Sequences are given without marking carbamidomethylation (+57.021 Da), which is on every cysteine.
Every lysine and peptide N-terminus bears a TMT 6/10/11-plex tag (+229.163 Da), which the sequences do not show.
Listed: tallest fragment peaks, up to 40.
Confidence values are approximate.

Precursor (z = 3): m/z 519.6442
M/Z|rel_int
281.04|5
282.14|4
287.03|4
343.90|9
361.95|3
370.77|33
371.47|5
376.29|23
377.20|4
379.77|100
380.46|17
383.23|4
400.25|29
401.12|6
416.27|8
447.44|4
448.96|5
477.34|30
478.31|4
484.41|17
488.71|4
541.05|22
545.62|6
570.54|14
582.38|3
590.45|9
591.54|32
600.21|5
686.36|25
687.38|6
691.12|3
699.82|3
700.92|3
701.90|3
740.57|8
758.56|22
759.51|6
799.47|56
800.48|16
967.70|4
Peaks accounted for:
343.90  b8(2+)
376.29  y1
377.20  y1 isotope
379.77  y5(2+)
383.23  b3-18
400.25  b9(2+)
448.96  b10(2+)
477.34  y2
478.31  y2 isotope
484.41  b11(2+) or y8-18(2+)
541.05  b12(2+)
582.38  b13-18(2+)
590.45  y3
591.54  b13(2+)
686.36  b8
687.38  b8 isotope
740.57  y5-18
758.56  y5
759.51  y5 isotope
799.47  b9
800.48  b9 isotope
Proposed sequence: GGGGGGGGLPALTK
Confidence in the match: 99%
Alternative assignments: none
Chemical formula: C62[13C]8H119N17[15N]2O20
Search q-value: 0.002
Neutral mass: 1555.911 Da

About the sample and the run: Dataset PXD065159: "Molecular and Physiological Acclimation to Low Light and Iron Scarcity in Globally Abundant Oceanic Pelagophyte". The sample derives from Pelagomonas calceolata. The study examines how the marine pelagophyte Pelagomonas calceolata acclimates to combined iron and light limitation. Cultures grown at high or low light and iron replete, deplete, or iron-resupplied were sampled at day and night for TMT-labelled proteomics, pooled into five TMT 10-plex sets with internal reference channels and fractionated by high-pH chromatography. Conditions of this sample: strain: CCMP1756; material: cells; medium: Aquil synthetic seawater; mixed conditions: iron replete, deplete and resupply at high and low light, day and night, plus pooled reference; fraction: 4. The peptides result from digestion with trypsin. Instrument: LTQ Orbitrap Velos (fragmentation by CID). Expect fragment mass errors of up to 0.5 m/z.